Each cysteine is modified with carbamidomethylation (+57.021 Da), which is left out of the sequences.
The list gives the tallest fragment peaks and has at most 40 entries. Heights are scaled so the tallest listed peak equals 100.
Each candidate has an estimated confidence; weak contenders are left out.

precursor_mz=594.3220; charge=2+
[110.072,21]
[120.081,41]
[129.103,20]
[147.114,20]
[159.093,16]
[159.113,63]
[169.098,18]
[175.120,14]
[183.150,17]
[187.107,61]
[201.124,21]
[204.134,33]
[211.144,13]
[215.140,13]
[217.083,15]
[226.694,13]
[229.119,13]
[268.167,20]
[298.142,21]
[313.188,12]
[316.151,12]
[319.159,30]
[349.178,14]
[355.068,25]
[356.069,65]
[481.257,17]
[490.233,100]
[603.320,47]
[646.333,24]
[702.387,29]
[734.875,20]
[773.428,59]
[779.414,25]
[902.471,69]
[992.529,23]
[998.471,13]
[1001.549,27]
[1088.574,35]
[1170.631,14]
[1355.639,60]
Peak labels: 147.114 y1; 490.233 y4; 603.320 y5; 702.387 y6; 773.428 y7; 902.471 y8; 1001.549 y9; 1088.574 y10; 187.107 b2; 129.103 y1-H2O; 169.098 b2-H2O; 268.167 b3-H2O; 159.113 a2; 183.150 int(LP-CO); 201.124 int(VE-CO); 211.144 int(LP); 229.119 int(VE); 298.142 int(SVE-H2O); 316.151 int(SVE)
Peptide: VSVEAVLPMDK
Confidence: high
Theoretical neutral mass: 1186.6268 Da
Precursor error: +2.3 ppm
Matched intensity: 57%
Backbone bonds with an ion: 8 of 10
Order not shown by the fragments: P8-D10

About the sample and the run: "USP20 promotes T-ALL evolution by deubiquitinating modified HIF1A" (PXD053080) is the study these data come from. Sample origin: Homo sapiens. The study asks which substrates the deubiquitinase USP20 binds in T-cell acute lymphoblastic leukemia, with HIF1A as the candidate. Recorded for this sample: material: cell lysate immunoprecipitate; genotype: USP20-Flag overexpression; treatment: anti-Flag (USP20-Flag) pull-down. Enzyme: trypsin. MS used: Orbitrap Exploris 480. Multiply charged fragments may be listed at their singly charged m/z, since the data were charge-deconvoluted.